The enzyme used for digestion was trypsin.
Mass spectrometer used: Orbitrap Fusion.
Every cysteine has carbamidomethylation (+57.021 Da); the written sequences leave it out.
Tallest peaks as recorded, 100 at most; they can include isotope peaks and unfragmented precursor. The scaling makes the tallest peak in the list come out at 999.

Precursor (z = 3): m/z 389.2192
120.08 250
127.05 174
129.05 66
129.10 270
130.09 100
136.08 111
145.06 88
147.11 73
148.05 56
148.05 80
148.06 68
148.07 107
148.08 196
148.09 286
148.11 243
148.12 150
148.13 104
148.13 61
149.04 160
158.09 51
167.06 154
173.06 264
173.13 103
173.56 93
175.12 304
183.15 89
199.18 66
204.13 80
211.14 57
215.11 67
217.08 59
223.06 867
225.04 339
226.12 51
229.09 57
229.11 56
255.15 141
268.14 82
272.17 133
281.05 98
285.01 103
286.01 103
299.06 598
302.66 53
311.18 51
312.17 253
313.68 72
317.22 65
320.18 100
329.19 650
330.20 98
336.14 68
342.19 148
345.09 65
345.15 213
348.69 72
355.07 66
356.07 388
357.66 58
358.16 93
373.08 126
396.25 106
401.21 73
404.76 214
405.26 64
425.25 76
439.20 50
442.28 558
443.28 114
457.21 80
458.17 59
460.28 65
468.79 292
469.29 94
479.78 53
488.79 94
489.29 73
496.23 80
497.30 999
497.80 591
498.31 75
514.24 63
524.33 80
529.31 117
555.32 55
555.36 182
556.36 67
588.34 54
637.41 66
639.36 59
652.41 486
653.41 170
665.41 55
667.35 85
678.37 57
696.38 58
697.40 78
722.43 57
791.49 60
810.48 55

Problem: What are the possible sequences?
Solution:
  GN(+0.98)GQRPLLGPR | 98%

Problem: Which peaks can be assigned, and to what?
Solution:
145.06	a2+
158.09	y1-NH3+
173.06	b2+
175.12	y1+
255.15	y2-NH3+
272.17	y2+
312.17	y3-NH3+
329.19	y3+
330.20	y3+ M+1
342.19	int. GQR
396.25	y7-NH3++
404.76	y7++
405.26	y7++ M+1
425.25	y4-NH3+
442.28	y4+
443.28	y4+ M+1
457.21	int. N(+0.98)GQR
460.28	y8-NH3++
468.79	y8++
469.29	y8++ M+1
488.79	y9-NH3++
489.29	y9-NH3++ M+1
496.23	b5-H2O+
497.30	y9++
497.80	y9++ M+1
498.31	y9++ M+2
514.24	b5+
555.36	y5+
556.36	y5+ M+1
652.41	y6+
653.41	y6+ M+1
791.49	y7-NH3+

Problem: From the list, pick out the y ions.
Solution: y1, y2, y3, y4, y5, y6, y7, y8 and y9.